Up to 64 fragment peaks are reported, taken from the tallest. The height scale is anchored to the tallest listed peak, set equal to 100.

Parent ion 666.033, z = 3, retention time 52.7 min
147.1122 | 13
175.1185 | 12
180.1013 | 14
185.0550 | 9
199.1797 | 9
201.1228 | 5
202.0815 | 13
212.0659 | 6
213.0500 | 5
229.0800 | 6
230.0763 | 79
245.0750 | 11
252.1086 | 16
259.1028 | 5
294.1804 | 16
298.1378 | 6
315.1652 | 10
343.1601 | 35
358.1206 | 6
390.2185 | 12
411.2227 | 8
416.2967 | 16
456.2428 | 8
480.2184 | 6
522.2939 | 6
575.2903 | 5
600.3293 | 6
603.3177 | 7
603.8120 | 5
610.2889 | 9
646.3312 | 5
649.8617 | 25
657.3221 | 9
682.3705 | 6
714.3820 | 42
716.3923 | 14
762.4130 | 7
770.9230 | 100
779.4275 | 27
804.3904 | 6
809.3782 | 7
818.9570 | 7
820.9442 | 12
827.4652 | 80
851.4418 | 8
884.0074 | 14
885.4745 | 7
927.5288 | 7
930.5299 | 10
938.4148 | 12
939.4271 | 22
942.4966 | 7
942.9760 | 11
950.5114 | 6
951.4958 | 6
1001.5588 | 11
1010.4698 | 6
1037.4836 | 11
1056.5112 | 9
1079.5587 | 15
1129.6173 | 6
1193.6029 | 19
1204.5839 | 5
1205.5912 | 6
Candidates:
1. DNIILESQRPEGLDKIR, 0.99
Modified residues: none
Molecular formula: C85H146N26O29
Bonds covered: 8 of 16
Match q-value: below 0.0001
Marked peaks:
147.1122 | 13 = none
175.1185 | 12 = y1
180.1013 | 14 = none
185.0550 | 9 = none
199.1797 | 9 = none
201.1228 | 5 = none
202.0815 | 13 = a2
212.0659 | 6 = b2-H2O
213.0500 | 5 = b2-NH3
229.0800 | 6 = none
230.0763 | 79 = b2
245.0750 | 11 = none
252.1086 | 16 = none
259.1028 | 5 = none
294.1804 | 16 = none
298.1378 | 6 = none
315.1652 | 10 = a3
343.1601 | 35 = b3
358.1206 | 6 = none
390.2185 | 12 = none
411.2227 | 8 = none
416.2967 | 16 = y3
456.2428 | 8 = b4
480.2184 | 6 = none
522.2939 | 6 = none
575.2903 | 5 = none
600.3293 | 6 = none
603.3177 | 7 = none
603.8120 | 5 = none
610.2889 | 9 = none
646.3312 | 5 = none
649.8617 | 25 = y11(2+)
657.3221 | 9 = none
682.3705 | 6 = none
714.3820 | 42 = y12(2+)
716.3923 | 14 = none
762.4130 | 7 = y13-NH3(2+)
770.9230 | 100 = y13(2+)
779.4275 | 27 = none
804.3904 | 6 = none
809.3782 | 7 = none
818.9570 | 7 = y14-NH3(2+)
820.9442 | 12 = none
827.4652 | 80 = y14(2+)
851.4418 | 8 = none
884.0074 | 14 = y15(2+)
885.4745 | 7 = none
927.5288 | 7 = y8
930.5299 | 10 = none
938.4148 | 12 = none
939.4271 | 22 = none
942.4966 | 7 = none
942.9760 | 11 = none
950.5114 | 6 = none
951.4958 | 6 = none
1001.5588 | 11 = none
1010.4698 | 6 = none
1037.4836 | 11 = none
1056.5112 | 9 = none
1079.5587 | 15 = none
1129.6173 | 6 = none
1193.6029 | 19 = none
1204.5839 | 5 = none
1205.5912 | 6 = none
Probable co-eluting peptide: NSGAATIAVEELR/2 at m/z 665.85, with b3 259.1028, y6 716.3923, y9 1001.5588, y11 1129.6173

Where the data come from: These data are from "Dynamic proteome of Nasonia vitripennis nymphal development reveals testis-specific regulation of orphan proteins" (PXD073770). Sample species: Nasonia vitripennis. Protease: trypsin. The peptides were measured on Q Exactive HF.